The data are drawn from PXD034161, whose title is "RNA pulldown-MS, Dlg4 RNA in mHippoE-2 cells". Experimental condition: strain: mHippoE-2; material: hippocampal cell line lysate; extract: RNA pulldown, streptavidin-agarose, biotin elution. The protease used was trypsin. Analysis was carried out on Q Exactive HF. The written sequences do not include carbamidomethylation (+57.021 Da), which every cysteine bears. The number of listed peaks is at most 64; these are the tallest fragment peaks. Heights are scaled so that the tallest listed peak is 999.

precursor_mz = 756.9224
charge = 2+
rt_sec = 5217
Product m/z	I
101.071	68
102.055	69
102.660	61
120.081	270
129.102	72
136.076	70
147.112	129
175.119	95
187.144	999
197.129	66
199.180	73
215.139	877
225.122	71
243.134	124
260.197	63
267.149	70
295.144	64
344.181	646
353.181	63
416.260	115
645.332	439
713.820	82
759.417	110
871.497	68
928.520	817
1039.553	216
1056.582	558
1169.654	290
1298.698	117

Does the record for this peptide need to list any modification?
Negative.

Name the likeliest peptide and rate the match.
1. TLELQGLINDLQR	secure

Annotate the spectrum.
mz,ion
101.071,immonium Q
102.055,immonium E
175.119,y1
187.144,a2
197.129,b2-H2O
215.139,b2
225.122,int LE-H2O
243.134,int LE
344.181,b3
416.260,y3
645.332,y5
871.497,y7
928.520,y8
1039.553,y9-NH3
1056.582,y9
1169.654,y10
1298.698,y11

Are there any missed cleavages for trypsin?
Missed sites: 0.

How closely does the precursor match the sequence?
Calc. m/z 756.9227, error -0.3 ppm.

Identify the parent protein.
Desmoplakin (Dsp, E9Q557), residues 1775 to 1787.

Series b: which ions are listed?
b2 and b3.